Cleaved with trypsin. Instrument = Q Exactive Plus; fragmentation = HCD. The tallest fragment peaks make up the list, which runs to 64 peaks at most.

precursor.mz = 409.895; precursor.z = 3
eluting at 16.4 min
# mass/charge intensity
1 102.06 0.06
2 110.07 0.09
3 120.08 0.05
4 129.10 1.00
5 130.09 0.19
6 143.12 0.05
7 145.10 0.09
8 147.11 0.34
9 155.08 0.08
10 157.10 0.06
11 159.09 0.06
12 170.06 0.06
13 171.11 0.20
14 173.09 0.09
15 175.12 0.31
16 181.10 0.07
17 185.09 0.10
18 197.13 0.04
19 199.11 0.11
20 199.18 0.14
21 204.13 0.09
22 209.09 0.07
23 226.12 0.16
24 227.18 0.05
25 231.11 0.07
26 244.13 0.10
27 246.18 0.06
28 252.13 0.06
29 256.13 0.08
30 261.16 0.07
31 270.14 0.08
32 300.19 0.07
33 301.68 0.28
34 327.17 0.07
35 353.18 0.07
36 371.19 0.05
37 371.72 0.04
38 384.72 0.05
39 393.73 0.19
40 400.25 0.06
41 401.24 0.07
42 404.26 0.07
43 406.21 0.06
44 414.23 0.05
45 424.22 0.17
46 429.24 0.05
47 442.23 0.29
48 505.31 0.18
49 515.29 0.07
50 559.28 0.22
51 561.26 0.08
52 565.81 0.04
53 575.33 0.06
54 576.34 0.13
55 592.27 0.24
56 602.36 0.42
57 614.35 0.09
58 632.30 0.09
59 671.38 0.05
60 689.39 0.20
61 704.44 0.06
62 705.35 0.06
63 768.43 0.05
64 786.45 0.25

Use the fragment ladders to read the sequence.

A precursor at m/z 409.895 with charge 3+ means a neutral mass of 1226.663 Da.

Series: y; read from: C-terminus; start: water plus a proton (19.018):
y1 175.12: +156.10 = R
y3 404.26: +229.14 = a gap that may be K + T (this step gives no order)
y4 505.31: +101.05 = T
y5 602.36: +97.05 = P
y6 689.39: +87.03 = S
y7 786.45: +97.06 = P
MH+ minus the last y ion: 441.22 = an unassigned stretch

b ladder (N-terminus first), start = proton (1.007):
b2 199.11: +198.10 = a gap that may be P + T (this step gives no order)
b3 270.14: +71.03 = A
b4 371.19: +101.05 = T
b5 442.23: +71.04 = A

Sequence with mass gaps: [198.10 Da]ATAPSPT[229.14 Da]R.

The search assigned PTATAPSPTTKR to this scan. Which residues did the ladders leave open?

198.10: PT, 198.100 by calculation
229.14: TK, 229.143 by calculation
Calculated mass 1226.662 Da; observed 1226.663 Da.

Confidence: 0.99
Interpreted peaks: 145.10 = internal TA-CO, 155.08 = internal TA-H2O, 157.10 = internal PS-CO, 171.11 = a2+, 173.09 = internal TA, 175.12 = y1+, 181.10 = b2-H2O+, 185.09 = internal PS, 199.11 = b2+, 226.12 = internal ATA-H2O, 244.13 = internal ATA, 252.13 = b3-H2O+, 256.13 = internal APS, 270.14 = b3+, 301.68 = y5++, 353.18 = b4-H2O+, 371.19 = b4+, 384.72 = y7-H2O++, 393.73 = y7++, 404.26 = y3+, 414.23 = a5+, 424.22 = b5-H2O+, 442.23 = b5+, 505.31 = y4+, 515.29 = y10++, 565.81 = y11++, 602.36 = y5+, 689.39 = y6+, 705.35 = b8-H2O+, 768.43 = y7-H2O+, 786.45 = y7+